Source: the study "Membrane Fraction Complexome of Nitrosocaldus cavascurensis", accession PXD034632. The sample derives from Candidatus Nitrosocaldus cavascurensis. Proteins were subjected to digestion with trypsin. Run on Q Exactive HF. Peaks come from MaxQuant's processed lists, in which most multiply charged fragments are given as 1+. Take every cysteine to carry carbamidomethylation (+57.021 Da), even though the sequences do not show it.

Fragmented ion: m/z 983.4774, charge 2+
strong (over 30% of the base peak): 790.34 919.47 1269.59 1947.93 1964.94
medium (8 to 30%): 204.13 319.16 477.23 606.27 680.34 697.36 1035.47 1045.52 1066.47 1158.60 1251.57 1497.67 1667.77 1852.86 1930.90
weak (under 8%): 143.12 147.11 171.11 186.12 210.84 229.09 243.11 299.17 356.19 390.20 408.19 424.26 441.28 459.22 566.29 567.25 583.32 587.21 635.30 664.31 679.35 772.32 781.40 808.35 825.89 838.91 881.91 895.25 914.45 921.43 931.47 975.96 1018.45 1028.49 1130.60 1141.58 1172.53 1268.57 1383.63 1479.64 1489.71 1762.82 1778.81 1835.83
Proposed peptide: IGQGLNNPHNLW(ox)ESADGK
Probability: 90%
Competing matches: none
Molecular formula: C84H128N26O29
Calculated monoisotopic mass: 1964.9341 Da
Intensity explained: 63%
Cleavages seen: 17 of 17
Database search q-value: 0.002
Protein: YNCE-like beta-propeller domain-containing protein (NCAV_0415, A0A2K5APS5)
Observed mass: 1964.940 Da
Residues whose order the peaks leave open: none
Labelled peaks:
- y1, 147.11
- y2, 204.13
- y3, 319.16
- y4, 390.20
- y5, 477.23
- y6, 606.27
- y7, 808.35
- y8, 921.43
- y9, 1035.47
- y10, 1172.53
- y11, 1269.59
- y11++, 635.30
- y12, 1383.63
- y13, 1497.67
- y15, 1667.77
- y17, 1852.86
- b2, 171.11
- b3, 299.17
- b4, 356.19
- b6, 583.32
- b7, 697.36
- b9, 931.47
- b10, 1045.52
- b11, 1158.60
- b13, 1489.71
- b16, 1762.82
- b16++, 881.91
- y2-H2O, 186.12
- y5-H2O, 459.22
- y7-H2O, 790.34
- y9-NH3, 1018.45
- y11-H2O, 1251.57
- y15-NH3++, 825.89
- y16-NH3, 1778.81
- y17-NH3, 1835.83
- b6-NH3, 566.29
- b7-H2O, 679.35
- b7-NH3, 680.34
- b9-NH3, 914.45
- b10-NH3, 1028.49
- b11-NH3, 1141.58
- a2, 143.12
- a11, 1130.60
- int NN, 229.09
- int GQG, 243.11